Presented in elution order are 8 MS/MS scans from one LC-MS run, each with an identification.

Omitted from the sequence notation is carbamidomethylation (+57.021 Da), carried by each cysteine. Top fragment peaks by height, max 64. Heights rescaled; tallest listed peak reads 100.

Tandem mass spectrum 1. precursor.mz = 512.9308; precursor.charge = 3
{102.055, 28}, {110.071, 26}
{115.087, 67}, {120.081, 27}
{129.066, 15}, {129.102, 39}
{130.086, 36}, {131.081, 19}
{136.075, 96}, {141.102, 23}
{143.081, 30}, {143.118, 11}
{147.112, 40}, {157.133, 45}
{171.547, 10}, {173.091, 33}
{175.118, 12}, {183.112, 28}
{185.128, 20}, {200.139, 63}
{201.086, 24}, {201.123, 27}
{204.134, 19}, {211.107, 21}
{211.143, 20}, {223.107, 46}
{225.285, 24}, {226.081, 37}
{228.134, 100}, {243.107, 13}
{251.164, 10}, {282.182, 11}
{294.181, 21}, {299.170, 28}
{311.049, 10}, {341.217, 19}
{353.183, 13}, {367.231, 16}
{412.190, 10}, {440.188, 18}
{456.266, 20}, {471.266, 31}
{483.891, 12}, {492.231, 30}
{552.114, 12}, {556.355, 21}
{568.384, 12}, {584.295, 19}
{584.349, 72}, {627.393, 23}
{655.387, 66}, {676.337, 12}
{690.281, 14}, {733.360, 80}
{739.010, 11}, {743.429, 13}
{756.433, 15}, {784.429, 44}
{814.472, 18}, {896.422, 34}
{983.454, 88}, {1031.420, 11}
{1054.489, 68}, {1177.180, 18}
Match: AALNLASYGSSHAFK
Confidence: confident
PTMs: none | Elemental formula: C69H105N19O21
Assigned peaks: imm. H 110.071, a2+ 115.087, imm. F 120.081, y1-H2O+ 129.102, y1-NH3+ 130.086, imm. Y 136.075, b2+ 143.081, y1+ 147.112, y3++ 183.112, y2+ 294.181, int(ALN) 299.170, int(LNL) 341.217, b4-NH3+ 353.183, y9++ 492.231, y11++ 584.295, y6+ 676.337, y7+ 733.360, y8+ 896.422, y9+ 983.454, y10+ 1054.489

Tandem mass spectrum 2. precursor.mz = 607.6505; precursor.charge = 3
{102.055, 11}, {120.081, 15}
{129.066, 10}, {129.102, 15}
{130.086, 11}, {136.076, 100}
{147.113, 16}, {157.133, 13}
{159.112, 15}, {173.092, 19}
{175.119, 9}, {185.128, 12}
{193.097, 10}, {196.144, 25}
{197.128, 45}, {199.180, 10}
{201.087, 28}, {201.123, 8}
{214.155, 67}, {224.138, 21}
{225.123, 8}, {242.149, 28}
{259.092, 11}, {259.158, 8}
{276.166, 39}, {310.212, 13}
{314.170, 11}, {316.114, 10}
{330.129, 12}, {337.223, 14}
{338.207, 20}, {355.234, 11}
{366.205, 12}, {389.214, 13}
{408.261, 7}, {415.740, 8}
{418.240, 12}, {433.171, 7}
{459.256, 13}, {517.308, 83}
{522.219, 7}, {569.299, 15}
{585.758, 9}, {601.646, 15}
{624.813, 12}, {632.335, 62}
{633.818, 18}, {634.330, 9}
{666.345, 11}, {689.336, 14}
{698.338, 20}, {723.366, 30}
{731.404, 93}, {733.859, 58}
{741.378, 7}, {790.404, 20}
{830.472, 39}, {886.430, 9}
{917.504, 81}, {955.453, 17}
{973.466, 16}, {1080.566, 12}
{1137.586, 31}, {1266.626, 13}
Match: QLIAEEGYSVVDVRDK
Confidence: confident
PTMs: none | Elemental formula: C79H129N21O28 | Source protein: Rhodanese-like domain-containing protein 9, chloroplastic (STR9, O48529) | Position in protein: 59-74
Assigned peaks: imm. E 102.055, y1-H2O+ 129.102, y1-NH3+ 130.086, imm. Y 136.076, y1+ 147.113, int(IA-CO) 157.133, int(AE-CO) 173.092, int(IA) 185.128, int(AE) 201.087, a2+ 214.155, b2-H2O+ 224.138, b2-NH3+ 225.123, b2+ 242.149, int(EE) 259.092, y4++ 259.158, int(IAE) 314.170, int(EEG) 316.114, int(AEE) 330.129, b3-H2O+ 337.223, b3-NH3+ 338.207, b3+ 355.234, y6++ 366.205, b4-H2O+ 408.261, y7++ 415.740, y3+ 418.240, y8++ 459.256, y4+ 517.308, y10++ 569.299, parent-H2O+++ 601.646, y11-H2O++ 624.813, y5+ 632.335, y11++ 633.818, b6-H2O+ 666.345, y12-H2O++ 689.336, y12++ 698.338, b7-H2O+ 723.366, y6+ 731.404, y13++ 733.859, b7+ 741.378, y14++ 790.404, y7+ 830.472, b8-H2O+ 886.430, y8+ 917.504, b9-H2O+ 973.466, y9+ 1080.566, y10+ 1137.586, y11+ 1266.626

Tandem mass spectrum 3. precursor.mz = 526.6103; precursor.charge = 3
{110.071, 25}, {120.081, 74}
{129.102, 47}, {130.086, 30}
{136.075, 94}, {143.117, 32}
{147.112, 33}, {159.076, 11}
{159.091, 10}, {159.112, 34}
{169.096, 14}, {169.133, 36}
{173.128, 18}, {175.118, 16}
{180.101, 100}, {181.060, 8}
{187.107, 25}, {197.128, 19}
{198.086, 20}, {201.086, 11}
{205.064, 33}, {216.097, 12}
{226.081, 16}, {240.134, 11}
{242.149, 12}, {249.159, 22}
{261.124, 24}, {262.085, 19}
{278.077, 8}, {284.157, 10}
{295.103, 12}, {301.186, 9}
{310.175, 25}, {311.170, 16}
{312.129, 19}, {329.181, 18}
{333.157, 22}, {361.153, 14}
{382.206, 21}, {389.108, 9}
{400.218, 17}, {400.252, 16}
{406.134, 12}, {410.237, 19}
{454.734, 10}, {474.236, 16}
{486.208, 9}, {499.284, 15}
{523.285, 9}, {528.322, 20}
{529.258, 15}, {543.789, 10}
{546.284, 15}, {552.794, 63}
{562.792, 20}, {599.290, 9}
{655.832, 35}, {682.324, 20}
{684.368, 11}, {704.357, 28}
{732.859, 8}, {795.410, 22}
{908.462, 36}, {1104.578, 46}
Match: IM(ox)GGVPVSHFNIYK
Confidence: confident
PTMs: oxidation on M2 | Elemental formula: C73H112N18O19S
Assigned peaks: imm. H 110.071, imm. F 120.081, y1-H2O+ 129.102, y1-NH3+ 130.086, imm. Y 136.075, y1+ 147.112, b2-CH4SO+ 197.128, b2+ 261.124, int(M(ox)GG) 262.085, int(PVS) 284.157, y2+ 310.175, b4-CH4SO+ 311.170, int(M(ox)GGV) 361.153, b5-CH4SO+ 410.237, y7++ 454.734, b5+ 474.236, int(SHFN) 486.208, y9-H2O++ 543.789, y9++ 552.794, int(PVSHFN) 682.324, y5+ 684.368, y13++ 732.859, y7+ 908.462, y9+ 1104.578

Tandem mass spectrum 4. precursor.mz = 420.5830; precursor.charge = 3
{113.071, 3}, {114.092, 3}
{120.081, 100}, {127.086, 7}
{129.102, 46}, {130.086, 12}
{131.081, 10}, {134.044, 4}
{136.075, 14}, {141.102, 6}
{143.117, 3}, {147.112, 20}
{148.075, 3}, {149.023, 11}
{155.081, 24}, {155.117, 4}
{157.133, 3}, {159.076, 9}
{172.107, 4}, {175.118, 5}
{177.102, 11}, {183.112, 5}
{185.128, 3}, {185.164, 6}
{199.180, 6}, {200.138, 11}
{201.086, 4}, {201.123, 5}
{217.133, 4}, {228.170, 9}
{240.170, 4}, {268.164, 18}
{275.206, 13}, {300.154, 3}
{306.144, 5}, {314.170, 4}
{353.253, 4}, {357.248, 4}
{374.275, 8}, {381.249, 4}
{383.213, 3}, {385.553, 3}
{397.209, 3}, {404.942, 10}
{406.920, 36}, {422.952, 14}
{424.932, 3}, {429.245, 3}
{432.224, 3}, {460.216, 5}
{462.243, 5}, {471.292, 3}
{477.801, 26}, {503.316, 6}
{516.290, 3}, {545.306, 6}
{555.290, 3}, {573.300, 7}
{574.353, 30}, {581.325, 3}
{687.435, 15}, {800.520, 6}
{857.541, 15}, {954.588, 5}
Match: TGFPGLIAEVKK
Confidence: confident
PTMs: none | Elemental formula: C59H98N14O16
Assigned peaks: imm. F 120.081, int(PG-CO) 127.086, y1-H2O+ 129.102, y1-NH3+ 130.086, a2+ 131.081, y1+ 147.112, int(PG) 155.081, int(IA-CO) 157.133, b2+ 159.076, int(IA) 185.128, int(AE) 201.086, int(VK) 228.170, int(PGL) 268.164, y2+ 275.206, int(AEV) 300.154, b3+ 306.144, int(IAE) 314.170, y3-NH3+ 357.248, y3+ 374.275, int(PGLI) 381.249, a5+ 432.224, b5+ 460.216, y9++ 477.801, y4+ 503.316, a6+ 545.306, b6-H2O+ 555.290, b6+ 573.300, y5+ 574.353, int(PGLIAE) 581.325, y6+ 687.435, y7+ 800.520, y8+ 857.541, y9+ 954.588

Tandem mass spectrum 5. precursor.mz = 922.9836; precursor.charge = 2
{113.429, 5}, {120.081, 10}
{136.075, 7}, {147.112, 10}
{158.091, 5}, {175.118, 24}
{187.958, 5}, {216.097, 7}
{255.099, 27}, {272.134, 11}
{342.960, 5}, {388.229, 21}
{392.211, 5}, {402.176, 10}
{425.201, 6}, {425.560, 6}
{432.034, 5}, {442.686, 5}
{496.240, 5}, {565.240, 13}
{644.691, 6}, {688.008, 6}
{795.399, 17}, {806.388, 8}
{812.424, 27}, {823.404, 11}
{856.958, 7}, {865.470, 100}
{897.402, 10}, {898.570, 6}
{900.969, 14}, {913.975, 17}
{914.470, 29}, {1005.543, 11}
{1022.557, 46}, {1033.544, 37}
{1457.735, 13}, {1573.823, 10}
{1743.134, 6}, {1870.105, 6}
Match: DRFYLQPLPPTEAAAR
Confidence: fairly confident
PTMs: none | Elemental formula: C84H129N23O24
Assigned peaks: imm. F 120.081, imm. Y 136.075, y1-NH3+ 158.091, y1+ 175.118, b2+ 272.134, y4+ 388.229, b3-NH3+ 402.176, int(PPTE) 425.201, int(PPTEA) 496.240, b4-NH3+ 565.240, y8-NH3+ 795.399, b6-NH3+ 806.388, y8+ 812.424, b6+ 823.404, y15-NH3++ 856.958, y15++ 865.470, parent-H2O++ 913.975, parent-NH3++ 914.470, a8+ 1005.543, y10+ 1022.557, b8+ 1033.544, b12+ 1457.735, y14+ 1573.823

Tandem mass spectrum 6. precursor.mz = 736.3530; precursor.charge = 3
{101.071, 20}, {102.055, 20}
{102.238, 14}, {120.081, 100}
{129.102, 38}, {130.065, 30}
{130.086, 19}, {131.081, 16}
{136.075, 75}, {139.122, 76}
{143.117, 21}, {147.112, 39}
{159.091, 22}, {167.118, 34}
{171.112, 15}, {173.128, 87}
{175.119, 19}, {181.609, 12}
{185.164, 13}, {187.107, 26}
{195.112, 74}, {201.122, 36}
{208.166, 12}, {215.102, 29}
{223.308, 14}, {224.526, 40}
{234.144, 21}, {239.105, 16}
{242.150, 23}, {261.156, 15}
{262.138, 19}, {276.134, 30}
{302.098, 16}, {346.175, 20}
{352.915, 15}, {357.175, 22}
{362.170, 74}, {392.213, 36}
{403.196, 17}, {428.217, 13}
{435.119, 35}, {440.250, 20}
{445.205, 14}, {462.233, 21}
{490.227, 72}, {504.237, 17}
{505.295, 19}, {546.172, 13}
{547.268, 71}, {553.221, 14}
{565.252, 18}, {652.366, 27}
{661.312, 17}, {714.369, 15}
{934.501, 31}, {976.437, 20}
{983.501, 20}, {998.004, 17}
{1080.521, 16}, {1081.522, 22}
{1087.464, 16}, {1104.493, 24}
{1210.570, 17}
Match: TVSGIINGM(ox)DVQEWNPSTDK
Confidence: fairly confident
PTMs: oxidation on M9 | Elemental formula: C93H147N25O35S
Assigned peaks: imm. Q 101.071, imm. E 102.055, y1-H2O+ 129.102, y1-NH3+ 130.086, y1+ 147.112, imm. W 159.091, a2+ 173.128, b2+ 201.122, y2+ 262.138, int(VQE) 357.175, b5-H2O+ 440.250, y5+ 547.268, y6+ 661.312, y8+ 976.437, y9-NH3+ 1087.464, y9+ 1104.493

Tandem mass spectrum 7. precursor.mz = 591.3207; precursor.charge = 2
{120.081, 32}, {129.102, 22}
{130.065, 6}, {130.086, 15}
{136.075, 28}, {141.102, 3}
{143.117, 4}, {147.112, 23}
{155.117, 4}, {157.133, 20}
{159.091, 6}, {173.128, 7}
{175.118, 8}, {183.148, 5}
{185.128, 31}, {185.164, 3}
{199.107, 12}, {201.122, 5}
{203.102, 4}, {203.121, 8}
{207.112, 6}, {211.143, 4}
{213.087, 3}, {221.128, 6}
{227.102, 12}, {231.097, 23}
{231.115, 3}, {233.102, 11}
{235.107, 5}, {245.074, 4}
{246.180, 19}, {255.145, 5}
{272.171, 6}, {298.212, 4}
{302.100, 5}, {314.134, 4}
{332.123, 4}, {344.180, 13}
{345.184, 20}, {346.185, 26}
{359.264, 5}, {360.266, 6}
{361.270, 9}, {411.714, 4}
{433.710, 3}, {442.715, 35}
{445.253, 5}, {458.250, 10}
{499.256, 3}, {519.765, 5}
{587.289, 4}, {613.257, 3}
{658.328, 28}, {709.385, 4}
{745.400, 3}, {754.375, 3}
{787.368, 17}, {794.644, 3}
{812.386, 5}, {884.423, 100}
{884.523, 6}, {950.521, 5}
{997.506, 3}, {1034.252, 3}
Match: LAIPEAEWPR
Confidence: confident
PTMs: none | Elemental formula: C55H84N14O15
Assigned peaks: a2+ 157.133, imm. W 159.091, y1+ 175.118, int(IP-CO) 183.148, b2+ 185.128, int(PE-CO) 199.107, int(IP) 211.143, int(PE) 227.102, y2-NH3+ 255.145, y2+ 272.171, b3+ 298.212, y7-H2O++ 433.710, y7++ 442.715, y3+ 458.250, y8++ 499.256, y4+ 587.289, int(PEAEW) 613.257, y5+ 658.328, y6+ 787.368, y7+ 884.423, y8+ 997.506

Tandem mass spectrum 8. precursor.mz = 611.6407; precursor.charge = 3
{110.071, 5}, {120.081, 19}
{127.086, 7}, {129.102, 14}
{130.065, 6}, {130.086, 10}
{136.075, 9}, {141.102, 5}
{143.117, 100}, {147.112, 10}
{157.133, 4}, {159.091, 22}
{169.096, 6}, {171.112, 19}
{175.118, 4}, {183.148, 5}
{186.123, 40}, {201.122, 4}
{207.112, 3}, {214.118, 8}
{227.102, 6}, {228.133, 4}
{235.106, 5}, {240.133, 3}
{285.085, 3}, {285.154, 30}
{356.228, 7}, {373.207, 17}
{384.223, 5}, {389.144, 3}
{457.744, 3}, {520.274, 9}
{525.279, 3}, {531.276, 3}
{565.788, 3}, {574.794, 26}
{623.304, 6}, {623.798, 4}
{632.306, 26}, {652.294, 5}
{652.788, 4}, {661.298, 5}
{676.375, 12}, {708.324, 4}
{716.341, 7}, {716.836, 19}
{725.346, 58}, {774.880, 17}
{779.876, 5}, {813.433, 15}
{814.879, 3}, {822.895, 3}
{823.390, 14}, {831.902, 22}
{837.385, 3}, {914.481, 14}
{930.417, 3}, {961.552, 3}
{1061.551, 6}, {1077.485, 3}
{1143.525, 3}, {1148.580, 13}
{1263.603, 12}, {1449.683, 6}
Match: GLNVWDSFTHRFPEK
Confidence: confident
PTMs: none | Elemental formula: C85H121N23O23
Assigned peaks: imm. H 110.071, imm. F 120.081, y1-H2O+ 129.102, y1-NH3+ 130.086, a2+ 143.117, y1+ 147.112, imm. W 159.091, b2+ 171.112, int(NV-CO) 186.123, int(SF-CO) 207.112, int(NV) 214.118, int(PE) 227.102, int(LN) 228.133, int(SF) 235.106, b3+ 285.154, a4+ 356.228, y3+ 373.207, b4+ 384.223, int(WDS) 389.144, y7++ 457.744, y4+ 520.274, y8++ 531.276, y9-H2O++ 565.788, y9++ 574.794, y10-H2O++ 623.304, y10-NH3++ 623.798, y10++ 632.306, y5+ 676.375, y11-H2O++ 716.341, y11-NH3++ 716.836, y11++ 725.346, y12++ 774.880, y6+ 813.433, y13-H2O++ 822.895, y13-NH3++ 823.390, y13++ 831.902, y7+ 914.481, y8+ 1061.551, y9+ 1148.580, y10+ 1263.603, y11+ 1449.683

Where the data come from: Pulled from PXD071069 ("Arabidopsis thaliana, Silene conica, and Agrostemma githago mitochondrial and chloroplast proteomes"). The study asks how loss of mitochondrial tRNA and ribosomal protein genes has reshaped the mitochondrial translation machinery, by comparing proteomes of purified mitochondria, purified chloroplasts and total leaf tissue across flowering plants with different mitochondrial gene content. Two biological replicates were taken per species and sample type. This subset holds the Arabidopsis thaliana purified chloroplast replicates. Sample details: organism: Arabidopsis thaliana; strain: Col-0; material: purified chloroplasts from rosette leaves; time: about 9 weeks after sowing; medium: potting mix, short day (10 h light); extract: PreOmics iST lysis, S-trap tryptic digest. The sample was digested using trypsin. MS/MS on Q Exactive HF, fragmentation by HCD.